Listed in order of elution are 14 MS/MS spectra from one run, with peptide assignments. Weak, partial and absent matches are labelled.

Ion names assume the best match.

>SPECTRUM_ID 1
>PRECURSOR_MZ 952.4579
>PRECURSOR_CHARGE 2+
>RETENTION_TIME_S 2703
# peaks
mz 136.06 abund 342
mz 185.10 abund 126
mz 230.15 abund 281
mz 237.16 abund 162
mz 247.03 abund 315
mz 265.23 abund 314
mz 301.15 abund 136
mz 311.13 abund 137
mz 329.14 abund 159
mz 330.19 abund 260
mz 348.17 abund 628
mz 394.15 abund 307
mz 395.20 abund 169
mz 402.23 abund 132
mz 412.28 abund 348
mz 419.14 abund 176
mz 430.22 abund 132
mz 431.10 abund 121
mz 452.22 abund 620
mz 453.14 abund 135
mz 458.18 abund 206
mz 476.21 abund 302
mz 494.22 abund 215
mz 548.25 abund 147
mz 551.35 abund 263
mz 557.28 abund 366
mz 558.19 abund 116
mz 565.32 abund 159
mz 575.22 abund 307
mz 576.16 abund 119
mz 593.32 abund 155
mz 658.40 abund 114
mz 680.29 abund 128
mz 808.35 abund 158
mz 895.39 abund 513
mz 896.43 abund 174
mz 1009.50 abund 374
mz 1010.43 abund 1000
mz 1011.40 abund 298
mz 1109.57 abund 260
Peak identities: a2 = 237.16 | b2-H2O = 247.03 | b2 = 265.23 | b3-H2O = 348.17 | y3 = 395.20 | b4-H2O = 419.14 | y4 = 452.22 | y4 13C = 453.14 | b5-H2O = 476.21 | b5 = 494.22 | y5 = 551.35 | a6 = 565.32 | b6-H2O = 575.22 | b6-H2O 13C = 576.16 | b6 = 593.32 | y6 = 680.29 | y7 = 808.35 | y8 = 895.39 | y8 13C = 896.43 | b10 = 1009.50 | y9 = 1010.43 | y9 13C = 1011.40 | y10 = 1109.57
Plausible peptides:
1) YTTAGVTTVN(+0.98)SQEVGGYR (confidence 0.90)
Precursor neutral mass: 1902.901 Da; Residues the ladder does not order: Y1-T2, T3-G5, G16-R18

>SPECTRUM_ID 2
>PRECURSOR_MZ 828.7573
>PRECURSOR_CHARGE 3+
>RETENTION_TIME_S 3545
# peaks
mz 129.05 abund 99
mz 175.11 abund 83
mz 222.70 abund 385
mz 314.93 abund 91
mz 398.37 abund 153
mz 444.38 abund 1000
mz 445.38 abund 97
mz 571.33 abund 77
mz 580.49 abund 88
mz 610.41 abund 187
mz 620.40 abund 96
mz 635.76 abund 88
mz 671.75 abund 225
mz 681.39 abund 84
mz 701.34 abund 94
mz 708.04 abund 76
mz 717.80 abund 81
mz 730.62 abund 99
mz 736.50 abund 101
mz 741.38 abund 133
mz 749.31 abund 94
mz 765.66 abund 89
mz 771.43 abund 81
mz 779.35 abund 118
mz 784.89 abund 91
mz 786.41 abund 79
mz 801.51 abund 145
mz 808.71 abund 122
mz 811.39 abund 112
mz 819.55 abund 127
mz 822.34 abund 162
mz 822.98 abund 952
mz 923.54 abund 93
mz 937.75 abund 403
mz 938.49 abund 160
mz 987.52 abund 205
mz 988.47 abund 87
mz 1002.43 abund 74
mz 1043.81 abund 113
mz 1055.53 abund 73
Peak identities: a1 = 129.05 | y1 = 175.11 | y3++ = 222.70 | b3 = 398.37 | y3 = 444.38 | y3 13C = 445.38 | b10++ = 571.33 | b5 = 610.41 | y13++ = 671.75 | y14++ or b7-H2O = 736.50 | b14++ = 741.38 | y7-NH3 = 771.43 | y18++ = 937.75 | y9 = 1002.43 | y20++ = 1043.81 | y10-H2O = 1055.53
Plausible peptides:
1) RLQPDGSEEEVGLADVATGDRLR via the M+1 peak (confidence 0.90)
From protein: Heavy metal translocating P-type ATPase (HKX05_16140, A0A7Y7QZQ4); Precursor neutral mass: 2483.250 Da (M+1 peak); Residues the ladder does not order: R1-Q3, P4-D5, G6-E10, V11-A14, D15-D20, R21-L22

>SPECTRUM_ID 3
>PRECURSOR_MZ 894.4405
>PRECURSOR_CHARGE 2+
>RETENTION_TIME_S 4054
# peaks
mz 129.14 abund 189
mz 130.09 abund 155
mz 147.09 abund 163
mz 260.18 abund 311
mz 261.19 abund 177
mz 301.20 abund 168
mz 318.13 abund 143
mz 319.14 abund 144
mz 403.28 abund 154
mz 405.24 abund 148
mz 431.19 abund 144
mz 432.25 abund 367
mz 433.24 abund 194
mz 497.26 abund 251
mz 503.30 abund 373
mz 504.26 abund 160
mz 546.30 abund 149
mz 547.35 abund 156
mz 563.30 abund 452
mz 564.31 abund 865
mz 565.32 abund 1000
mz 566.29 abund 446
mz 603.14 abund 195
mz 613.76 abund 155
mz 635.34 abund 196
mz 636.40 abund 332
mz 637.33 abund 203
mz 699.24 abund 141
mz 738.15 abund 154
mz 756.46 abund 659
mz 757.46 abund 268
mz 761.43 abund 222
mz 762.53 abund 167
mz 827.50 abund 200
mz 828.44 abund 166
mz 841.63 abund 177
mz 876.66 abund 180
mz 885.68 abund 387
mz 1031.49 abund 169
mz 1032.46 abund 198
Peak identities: y1-H2O = 129.14 | y1 = 147.09 | y2 = 260.18 | b2 = 301.20 | y4 = 432.25 | y5 = 503.30 | y5 13C = 504.26 | b5 = 699.24 | y8 = 756.46 | y8 13C = 757.46 | y9 = 827.50 | b8 = 1031.49
Plausible peptides:
1) WNNFHNFAPGVAGDLK via the M+1 peak (confidence 0.99)
Precursor neutral mass: 1786.866 Da (M+1 peak); Residues the ladder does not order: W1-N2, N3-H5, N6-F7, P9-V11, G13-D14

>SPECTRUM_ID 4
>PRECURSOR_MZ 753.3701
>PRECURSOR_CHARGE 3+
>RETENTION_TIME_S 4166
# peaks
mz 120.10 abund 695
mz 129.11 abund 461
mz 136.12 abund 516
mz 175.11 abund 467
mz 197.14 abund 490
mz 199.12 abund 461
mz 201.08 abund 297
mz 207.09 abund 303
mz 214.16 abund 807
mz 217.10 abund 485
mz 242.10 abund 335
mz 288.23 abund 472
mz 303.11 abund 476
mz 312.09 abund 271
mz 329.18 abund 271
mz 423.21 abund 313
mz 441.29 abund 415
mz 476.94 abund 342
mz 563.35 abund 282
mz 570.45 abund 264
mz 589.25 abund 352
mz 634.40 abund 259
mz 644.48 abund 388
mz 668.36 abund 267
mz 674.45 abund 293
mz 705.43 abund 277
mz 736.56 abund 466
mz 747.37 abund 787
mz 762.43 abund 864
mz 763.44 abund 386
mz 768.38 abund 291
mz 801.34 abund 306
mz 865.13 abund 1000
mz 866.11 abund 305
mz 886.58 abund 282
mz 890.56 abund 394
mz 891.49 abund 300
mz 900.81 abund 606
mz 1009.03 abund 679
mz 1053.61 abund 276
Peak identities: Imm-F = 120.10 | Imm-Y = 136.12 | y1 = 175.11 | a2 = 214.16 | b2 = 242.10 | y2 = 303.11 | b3-NH3 = 312.09 | b3 = 329.18 | b10-H2O++ = 476.94 | y4 = 563.35 | y5 = 634.40 | y11++ = 644.48 | y6 = 705.43 | y13++ = 736.56 | p-H2O+++ = 747.37 | y7 = 762.43 | y7 13C = 763.44 | y14++ = 801.34 | y16++ = 865.13 | y8 = 890.56 | y17++ = 900.81 | y9 = 1053.61
Plausible peptides:
1) QLSEAGAELAFSYQGAAMEKR via the M+1 peak (confidence 0.99)
Precursor neutral mass: 2257.088 Da (M+1 peak); Residues the ladder does not order: Q1-L2, G6-A7, L9-A10, F11-S12, M18-E19

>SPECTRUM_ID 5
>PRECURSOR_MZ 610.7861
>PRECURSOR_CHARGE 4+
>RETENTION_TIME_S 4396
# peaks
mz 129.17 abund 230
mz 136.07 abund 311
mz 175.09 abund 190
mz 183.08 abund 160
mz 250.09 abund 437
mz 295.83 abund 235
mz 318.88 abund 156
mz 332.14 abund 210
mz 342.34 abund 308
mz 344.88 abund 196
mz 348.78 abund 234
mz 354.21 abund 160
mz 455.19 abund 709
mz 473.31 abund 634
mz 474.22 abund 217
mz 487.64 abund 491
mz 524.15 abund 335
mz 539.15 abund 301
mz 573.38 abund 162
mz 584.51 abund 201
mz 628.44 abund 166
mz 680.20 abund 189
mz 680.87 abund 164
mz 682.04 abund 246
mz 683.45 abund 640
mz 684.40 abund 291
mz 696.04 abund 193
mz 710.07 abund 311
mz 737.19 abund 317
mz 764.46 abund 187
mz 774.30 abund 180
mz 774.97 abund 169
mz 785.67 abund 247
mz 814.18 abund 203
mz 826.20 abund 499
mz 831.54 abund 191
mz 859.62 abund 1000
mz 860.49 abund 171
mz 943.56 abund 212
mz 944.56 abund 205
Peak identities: Imm-Y = 136.07 | y1 = 175.09 | a2 = 250.09 | y5++ = 344.88 | y14+++ = 573.38 | y10++ = 628.44 | y11++ = 710.07 | y12++ or b13-H2O++ = 774.30 | y14++ = 859.62
Plausible peptides:
1) NYC(+57.02)GNIGLEYMHIADVEERR via the M+1 peak (confidence 0.85)
2) none of these (confidence 0.15)
Precursor neutral mass: 2439.115 Da (M+1 peak); Residues the ladder does not order: N1-I6, G7-E9, M11-D15, V16-R19

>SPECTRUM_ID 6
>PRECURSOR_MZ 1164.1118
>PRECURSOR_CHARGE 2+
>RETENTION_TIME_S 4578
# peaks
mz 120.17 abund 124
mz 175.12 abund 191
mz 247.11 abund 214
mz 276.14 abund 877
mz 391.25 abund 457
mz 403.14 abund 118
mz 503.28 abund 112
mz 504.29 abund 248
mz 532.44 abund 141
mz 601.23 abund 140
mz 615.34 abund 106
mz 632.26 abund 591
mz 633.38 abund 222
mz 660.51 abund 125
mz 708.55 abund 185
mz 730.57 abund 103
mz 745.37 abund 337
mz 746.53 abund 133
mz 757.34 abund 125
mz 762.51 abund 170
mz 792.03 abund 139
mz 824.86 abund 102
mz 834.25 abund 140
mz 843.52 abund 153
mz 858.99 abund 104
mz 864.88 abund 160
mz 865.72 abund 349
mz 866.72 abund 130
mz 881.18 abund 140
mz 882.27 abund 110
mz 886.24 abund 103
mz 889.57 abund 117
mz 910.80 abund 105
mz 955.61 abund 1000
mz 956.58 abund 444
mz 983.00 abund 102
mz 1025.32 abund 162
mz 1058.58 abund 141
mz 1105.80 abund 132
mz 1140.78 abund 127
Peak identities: Imm-F = 120.17 | y1 = 175.12 | b2 = 247.11 | y2 = 276.14 | y3 = 391.25 | b4 = 403.14 | y4 = 504.29 | y5-NH3 = 615.34 | y5 = 632.26 | y5 13C = 633.38 | y6 = 745.37 | y6 13C = 746.53 | b7-NH3 = 757.34 | y8 = 955.61 | y8 13C = 956.58 | y10 = 1140.78
Plausible peptides:
1) VFVGENQNVQAGQPLLQIDTR via the M+1 peak (confidence 0.95)
From protein: HlyD family secretion protein (N4G62_05415, A0ABU5LNE6); Precursor neutral mass: 2326.209 Da (M+1 peak); Residues the ladder does not order: V1-F2, V3-G4, E5-A11, G12-Q13, P14-L15

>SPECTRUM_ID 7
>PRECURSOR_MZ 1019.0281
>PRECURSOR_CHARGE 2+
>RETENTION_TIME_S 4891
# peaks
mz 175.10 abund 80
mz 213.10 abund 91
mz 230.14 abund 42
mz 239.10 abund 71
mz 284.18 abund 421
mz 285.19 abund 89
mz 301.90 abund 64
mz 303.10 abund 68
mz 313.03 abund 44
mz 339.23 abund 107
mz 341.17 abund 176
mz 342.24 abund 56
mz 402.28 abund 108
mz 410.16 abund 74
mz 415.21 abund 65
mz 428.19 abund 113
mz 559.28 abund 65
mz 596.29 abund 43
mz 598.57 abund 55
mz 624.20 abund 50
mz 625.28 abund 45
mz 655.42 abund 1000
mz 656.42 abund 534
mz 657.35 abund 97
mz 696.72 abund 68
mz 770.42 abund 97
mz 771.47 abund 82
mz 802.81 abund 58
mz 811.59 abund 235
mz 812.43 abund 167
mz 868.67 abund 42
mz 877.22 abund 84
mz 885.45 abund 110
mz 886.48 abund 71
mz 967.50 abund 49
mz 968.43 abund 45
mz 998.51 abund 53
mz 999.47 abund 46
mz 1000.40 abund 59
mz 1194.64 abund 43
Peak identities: y1 = 175.10 | b3 = 284.18 | y2 = 303.10 | y3 = 402.28 | b4 = 415.21 | y6 = 655.42 | y6 13C = 656.42 | y7 = 770.42 | y15++ = 811.59 | y16++ = 877.22 | y8 = 885.45 | y8 13C = 886.48 | y9 = 998.51 | y11 = 1194.64
Plausible peptides:
1) IGLMPDQSPVLDDPGVVQR via the M+1 peak (confidence 0.99)
Precursor neutral mass: 2036.042 Da (M+1 peak); Residues the ladder does not order: I1-L3, P5-S8, P9-V10, P14-V16

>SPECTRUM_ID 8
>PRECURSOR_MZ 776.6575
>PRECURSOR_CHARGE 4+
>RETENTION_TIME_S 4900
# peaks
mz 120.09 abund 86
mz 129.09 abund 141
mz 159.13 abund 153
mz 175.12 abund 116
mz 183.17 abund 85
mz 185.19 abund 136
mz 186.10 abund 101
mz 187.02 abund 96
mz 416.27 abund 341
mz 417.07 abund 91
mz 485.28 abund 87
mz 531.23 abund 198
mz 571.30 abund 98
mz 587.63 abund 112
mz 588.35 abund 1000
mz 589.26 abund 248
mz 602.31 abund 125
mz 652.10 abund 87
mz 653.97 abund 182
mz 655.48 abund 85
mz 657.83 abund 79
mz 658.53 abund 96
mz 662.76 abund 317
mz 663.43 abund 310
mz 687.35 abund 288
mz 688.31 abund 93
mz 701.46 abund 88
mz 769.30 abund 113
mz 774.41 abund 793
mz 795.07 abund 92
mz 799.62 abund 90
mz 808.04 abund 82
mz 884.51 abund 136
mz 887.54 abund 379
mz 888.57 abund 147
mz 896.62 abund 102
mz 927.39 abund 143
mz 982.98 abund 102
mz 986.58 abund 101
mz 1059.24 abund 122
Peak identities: Imm-F = 120.09 | y1 = 175.12 | a2 = 185.19 | y4 = 416.27 | y5 = 531.23 | y6-NH3 = 571.30 | y6 = 588.35 | y6 13C = 589.26 | y7 = 687.35 | y7 13C = 688.31 | y14++ = 701.46 | y8 = 774.41 | b15++ = 808.04 | y9 = 887.54 | y9 13C = 888.57 | y10 = 986.58 | b20++ = 1059.24
Plausible peptides:
1) VIKDQIANFGTEAQVSETGQVLSVGDGIAR via the M+1 peak (confidence 0.90)
Precursor neutral mass: 3102.601 Da (M+1 peak); Residues the ladder does not order: V1-V15, E17-Q20, G27-A29

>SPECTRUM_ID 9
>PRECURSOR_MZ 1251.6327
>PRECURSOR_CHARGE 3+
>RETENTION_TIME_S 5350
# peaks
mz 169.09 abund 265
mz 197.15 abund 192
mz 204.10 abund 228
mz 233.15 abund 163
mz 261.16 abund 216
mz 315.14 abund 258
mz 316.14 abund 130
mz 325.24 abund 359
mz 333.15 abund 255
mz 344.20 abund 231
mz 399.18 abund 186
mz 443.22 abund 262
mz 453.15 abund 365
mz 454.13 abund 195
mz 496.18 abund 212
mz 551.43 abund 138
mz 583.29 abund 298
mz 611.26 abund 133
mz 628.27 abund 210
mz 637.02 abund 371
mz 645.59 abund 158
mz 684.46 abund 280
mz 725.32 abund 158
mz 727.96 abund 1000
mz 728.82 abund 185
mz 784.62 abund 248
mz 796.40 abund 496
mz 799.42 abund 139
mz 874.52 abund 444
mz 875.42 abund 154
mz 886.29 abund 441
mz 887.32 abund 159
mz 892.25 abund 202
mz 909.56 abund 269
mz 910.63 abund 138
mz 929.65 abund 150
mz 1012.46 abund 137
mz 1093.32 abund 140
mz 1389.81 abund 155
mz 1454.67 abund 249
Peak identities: y2 = 204.10 | a2 = 233.15 | b2 = 261.16 | y3-H2O = 315.14 | y3 = 333.15 | b3-H2O = 344.20 | b4-H2O = 443.22 | y4 = 496.18 | y5 = 583.29 | b12-H2O++ = 637.02 | y6 = 684.46 | y14++ = 727.96 | y15++ or b15-H2O++ = 784.62 | y7 = 799.42 | b8 = 874.52 | b8 13C = 875.42 | y8 = 886.29 | y8 13C = 887.32 | b21++ = 1093.32 | b13 = 1389.81 | y14 = 1454.67
Plausible peptides:
1) M(+15.99)LTVGDKLPAFTVPVQQGTNALPAGETISDTSYEGK via the M+1 peak (confidence 0.60)
2) M(+15.99)LTVGDKLPAFTVPVQQGTNALPAGETLSDTSYEGK via the M+1 peak (confidence 0.30)
Precursor neutral mass: 3751.876 Da (M+1 peak)

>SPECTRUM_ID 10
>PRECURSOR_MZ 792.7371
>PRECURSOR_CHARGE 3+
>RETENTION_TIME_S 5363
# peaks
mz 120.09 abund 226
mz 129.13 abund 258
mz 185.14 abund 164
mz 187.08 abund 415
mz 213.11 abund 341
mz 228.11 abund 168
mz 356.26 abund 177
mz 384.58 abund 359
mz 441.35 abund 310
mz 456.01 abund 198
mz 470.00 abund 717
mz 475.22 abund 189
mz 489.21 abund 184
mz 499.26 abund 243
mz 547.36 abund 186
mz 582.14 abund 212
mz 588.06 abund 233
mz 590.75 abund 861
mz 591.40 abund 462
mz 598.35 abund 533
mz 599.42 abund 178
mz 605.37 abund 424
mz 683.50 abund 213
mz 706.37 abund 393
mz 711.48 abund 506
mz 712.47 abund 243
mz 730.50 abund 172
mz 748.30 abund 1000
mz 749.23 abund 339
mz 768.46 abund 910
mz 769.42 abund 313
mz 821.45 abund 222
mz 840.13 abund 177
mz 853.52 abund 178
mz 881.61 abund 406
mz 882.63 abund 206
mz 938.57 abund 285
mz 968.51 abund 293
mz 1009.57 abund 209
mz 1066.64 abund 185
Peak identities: Imm-F = 120.09 | a1 or y1-H2O = 129.13 | b2 = 228.11 | b7++ or a4 = 356.26 | b9++ = 441.35 | b10++ = 470.00 | b5 = 499.26 | y10++ = 590.75 | b6 or b13++ = 598.35 | y5 = 605.37 | a7 = 683.50 | y6 = 706.37 | b7 = 711.48 | b7 13C = 712.47 | y14++ = 748.30 | b8 = 768.46 | b8 13C = 769.42 | y7 = 821.45 | a9 = 853.52 | b9 = 881.61 | b9 13C = 882.63 | b10 = 938.57 | y8 = 968.51 | b11 = 1009.57 | b12 = 1066.64
Plausible peptides:
1) RAGVDVIGLGAGEPDFDTPDFVK via the M+1 peak (confidence 0.99)
Precursor neutral mass: 2375.189 Da (M+1 peak); Residues the ladder does not order: R1-A2, G3-D5, V6-I7, P14-D15, P19-K23

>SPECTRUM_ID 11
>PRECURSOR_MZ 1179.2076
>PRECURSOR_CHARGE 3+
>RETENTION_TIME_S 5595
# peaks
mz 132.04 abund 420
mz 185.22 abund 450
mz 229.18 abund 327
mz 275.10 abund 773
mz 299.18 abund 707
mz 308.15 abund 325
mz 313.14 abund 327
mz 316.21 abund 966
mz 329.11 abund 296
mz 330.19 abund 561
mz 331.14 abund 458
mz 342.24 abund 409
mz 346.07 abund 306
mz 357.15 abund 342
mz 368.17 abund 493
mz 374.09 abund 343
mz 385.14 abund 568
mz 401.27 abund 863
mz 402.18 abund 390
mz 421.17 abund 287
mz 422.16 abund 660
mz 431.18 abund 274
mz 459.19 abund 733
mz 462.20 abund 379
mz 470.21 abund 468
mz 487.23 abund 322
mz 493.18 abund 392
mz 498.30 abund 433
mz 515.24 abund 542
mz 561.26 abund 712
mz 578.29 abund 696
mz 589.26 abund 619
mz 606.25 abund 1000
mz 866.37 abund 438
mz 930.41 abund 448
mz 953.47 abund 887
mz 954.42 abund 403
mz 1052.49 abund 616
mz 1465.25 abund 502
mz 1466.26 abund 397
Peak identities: b2 = 185.22 | b3 = 299.18 | y3-H2O = 329.11 | a4 = 431.18 | b4 = 459.19 | y4 = 462.20 | b5-NH3 = 589.26 | b5 = 606.25 | y8 = 866.37 | b8-NH3 = 930.41 | y9 = 953.47 | y9 13C = 954.42 | y10 = 1052.49 | y28++ = 1465.25
Plausible peptides:
1) LANC(+57.02)FPMIPSGAAHTDMILQANEVSGTMDDEAK via the M+1 peak (confidence 0.90)
Precursor neutral mass: 3534.601 Da (M+1 peak); Residues the ladder does not order: L1-A2, P6-E23, G26-D29, D30-K33

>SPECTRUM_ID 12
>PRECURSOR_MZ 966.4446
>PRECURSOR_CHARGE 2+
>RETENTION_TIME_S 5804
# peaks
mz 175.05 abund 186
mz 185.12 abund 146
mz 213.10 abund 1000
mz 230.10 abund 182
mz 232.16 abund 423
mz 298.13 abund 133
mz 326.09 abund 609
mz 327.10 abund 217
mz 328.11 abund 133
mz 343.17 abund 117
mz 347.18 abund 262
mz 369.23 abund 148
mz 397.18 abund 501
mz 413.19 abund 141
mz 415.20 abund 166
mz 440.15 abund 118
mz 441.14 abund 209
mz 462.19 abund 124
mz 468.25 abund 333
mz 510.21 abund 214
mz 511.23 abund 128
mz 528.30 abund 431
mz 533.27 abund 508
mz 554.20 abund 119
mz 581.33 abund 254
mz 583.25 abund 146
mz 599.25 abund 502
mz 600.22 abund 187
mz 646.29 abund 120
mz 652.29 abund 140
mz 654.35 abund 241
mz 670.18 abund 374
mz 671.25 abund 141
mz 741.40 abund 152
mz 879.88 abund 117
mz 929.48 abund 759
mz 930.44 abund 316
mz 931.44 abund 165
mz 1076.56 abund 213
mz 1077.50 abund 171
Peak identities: a2 or y1 = 175.05 | b2-H2O = 185.12 | y2 = 232.16 | y3 = 347.18 | b4-H2O = 397.18 | b4 = 415.20 | y4 = 462.19 | b5-H2O = 510.21 | b5 = 528.30 | y5 = 533.27 | b6-H2O = 581.33 | b6 = 599.25 | b6 13C = 600.22 | y6 = 646.29 | b7-H2O = 652.29 | b7 = 670.18 | b7 13C = 671.25 | b8 = 741.40 | y8 = 929.48 | y8 13C = 930.44 | y9 = 1076.56 | y9 13C = 1077.50
Plausible peptides:
1) SDPDLAAADFPWIADN(+0.98)GR (confidence 0.99)
Precursor neutral mass: 1930.875 Da; Residues the ladder does not order: S1-D4, P11-W12, G17-R18

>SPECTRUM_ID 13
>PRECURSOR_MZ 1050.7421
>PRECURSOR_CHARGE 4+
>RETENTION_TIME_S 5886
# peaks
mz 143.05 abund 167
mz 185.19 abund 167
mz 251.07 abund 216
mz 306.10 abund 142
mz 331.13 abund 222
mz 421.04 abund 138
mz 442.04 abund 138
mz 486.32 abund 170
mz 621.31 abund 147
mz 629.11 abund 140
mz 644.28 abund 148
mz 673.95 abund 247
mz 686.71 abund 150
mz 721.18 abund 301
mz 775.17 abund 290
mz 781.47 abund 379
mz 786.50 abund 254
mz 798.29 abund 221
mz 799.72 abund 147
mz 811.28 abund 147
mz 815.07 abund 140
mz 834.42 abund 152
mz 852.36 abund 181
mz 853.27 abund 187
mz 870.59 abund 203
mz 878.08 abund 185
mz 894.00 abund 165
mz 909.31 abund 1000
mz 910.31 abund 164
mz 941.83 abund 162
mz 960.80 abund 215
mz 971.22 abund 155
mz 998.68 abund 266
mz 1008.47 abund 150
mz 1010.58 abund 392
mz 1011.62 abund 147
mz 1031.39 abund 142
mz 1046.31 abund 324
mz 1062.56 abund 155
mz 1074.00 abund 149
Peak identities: b2 = 251.07 | y2 = 306.10 | y3 = 421.04 | y5 = 621.31 | b13++ = 721.18 | y6 = 781.47 | y7-H2O = 834.42 | y7 = 852.36 | y8 = 909.31 | y8 13C = 910.31 | y9 = 1008.47 | y20++ or b19++ = 1010.58 | p-H2O++++ = 1046.31
Plausible peptides:
1) LHGATYSVMPDRIEAGSYAC(+57.02)AAAITGGDLELVGAC(+57.02)AEDMR via the M+1 peak (confidence 0.90)
From protein: UDP-N-acetylglucosamine 1-carboxyvinyltransferase (murA, A0ABU5LRP8); Precursor neutral mass: 4198.939 Da (M+1 peak); Residues the ladder does not order: L1-H2, G3-I13, E14-L31, A36-E37, M39-R40

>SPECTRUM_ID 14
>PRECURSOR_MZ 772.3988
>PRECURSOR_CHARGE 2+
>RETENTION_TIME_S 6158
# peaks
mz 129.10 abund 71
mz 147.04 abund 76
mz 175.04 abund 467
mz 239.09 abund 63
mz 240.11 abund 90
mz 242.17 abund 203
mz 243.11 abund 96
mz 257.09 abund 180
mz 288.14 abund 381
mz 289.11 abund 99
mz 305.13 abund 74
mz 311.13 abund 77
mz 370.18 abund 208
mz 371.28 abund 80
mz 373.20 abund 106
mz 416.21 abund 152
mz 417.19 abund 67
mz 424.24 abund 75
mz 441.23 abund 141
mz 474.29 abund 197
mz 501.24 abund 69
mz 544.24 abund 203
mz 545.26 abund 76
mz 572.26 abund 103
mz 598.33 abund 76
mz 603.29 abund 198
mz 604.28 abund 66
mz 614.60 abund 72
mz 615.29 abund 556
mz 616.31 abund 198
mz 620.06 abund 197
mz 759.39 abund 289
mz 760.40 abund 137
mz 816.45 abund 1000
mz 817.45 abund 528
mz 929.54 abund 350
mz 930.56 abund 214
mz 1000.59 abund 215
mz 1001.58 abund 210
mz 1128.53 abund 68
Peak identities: a1 = 147.04 | b1 or y1 = 175.04 | b2 or y2 = 288.14 | b3 = 416.21 | y4 = 474.29 | y10++ = 501.24 | b4 = 544.24 | b4 13C = 545.26 | b5-NH3 = 598.33 | y5 = 603.29 | y5 13C = 604.28 | b5 = 615.29 | b5 13C = 616.31 | y12-H2O++ = 620.06 | y7 = 759.39 | y7 13C = 760.40 | y8 = 816.45 | y8 13C = 817.45 | y9 = 929.54 | y9 13C = 930.56 | y10 = 1000.59 | y11 = 1128.53
Plausible peptides:
1) (+43.01)-MLQQAIGGVEGEIR (confidence 0.85)
2) none of these (confidence 0.15)
Precursor neutral mass: 1542.783 Da; Residues the ladder does not order: M1-Q3, G8-V9, G11-R14

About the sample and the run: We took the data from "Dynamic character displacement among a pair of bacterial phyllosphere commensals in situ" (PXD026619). The study's record names Rhizobium sp. Leaf68 and Sphingomonas sp. Leaf257. Cell pellets lysed in urea with sonication, reduced, alkylated, trypsin digested, C18 desalted; analysed by nanoUPLC on Orbitrap Fusion Tribrid, 3% ACN/0.1% FA resolubilization. Proteins were subjected to digestion with trypsin. Tandem mass spectra were obtained on Orbitrap Fusion by means of HCD fragmentation. MS2 resolution: low (0.5 m/z tolerance).